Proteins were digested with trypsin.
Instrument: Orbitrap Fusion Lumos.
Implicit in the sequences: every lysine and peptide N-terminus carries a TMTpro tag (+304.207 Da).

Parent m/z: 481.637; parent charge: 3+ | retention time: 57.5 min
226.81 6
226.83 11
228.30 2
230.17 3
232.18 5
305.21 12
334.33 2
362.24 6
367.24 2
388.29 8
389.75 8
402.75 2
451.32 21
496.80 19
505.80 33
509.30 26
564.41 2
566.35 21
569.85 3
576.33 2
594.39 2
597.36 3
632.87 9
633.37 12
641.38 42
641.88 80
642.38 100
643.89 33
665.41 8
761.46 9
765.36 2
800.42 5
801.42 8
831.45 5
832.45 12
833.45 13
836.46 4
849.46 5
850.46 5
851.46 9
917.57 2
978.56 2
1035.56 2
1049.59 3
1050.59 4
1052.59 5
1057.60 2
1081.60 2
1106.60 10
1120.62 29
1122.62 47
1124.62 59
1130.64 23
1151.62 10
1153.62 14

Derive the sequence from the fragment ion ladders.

Precursor record: m/z 481.637 | charge 3+ | neutral mass 1441.889 Da.

y series, C-terminal end first, starting from the mass of water plus a proton (19.018):
y1 451.32: +432.30 = K(+304.21)
y2 566.35: +115.03 = D
y3 665.41: +99.06 = V
From: last y ion; to: whole peptide (MH+); difference: 777.49 = an unread stretch

b-ion ladder, read starting at the N-terminus, from a single proton (1.007):
b1 362.24: +361.23 = G with the terminal +304.21
b2 509.30: +147.06 = F

b 509.30 plus y 665.41 differs from the neutral mass plus two protons by 269.19 = a gap (could be L/I + R, in either order)

Together the steps give GF(269.19 Da)VDK, with each open stretch written as its mass.

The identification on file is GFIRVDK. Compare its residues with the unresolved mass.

The gap of 269.19 is IR, calculated 269.185.
The whole peptide comes to 1441.890 Da, against 1441.889 measured.

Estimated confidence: very high
Interpreted peaks: y1+ 451.32, y2+ 566.35, y3+ 665.41, b1+ 362.24, b2+ 509.30, b4++ 389.75, b6++ 496.80, y4-NH3++ 402.75, y5-NH3+ 917.57, b4-NH3+ 761.46, a3+ 594.39, intact tag 305.21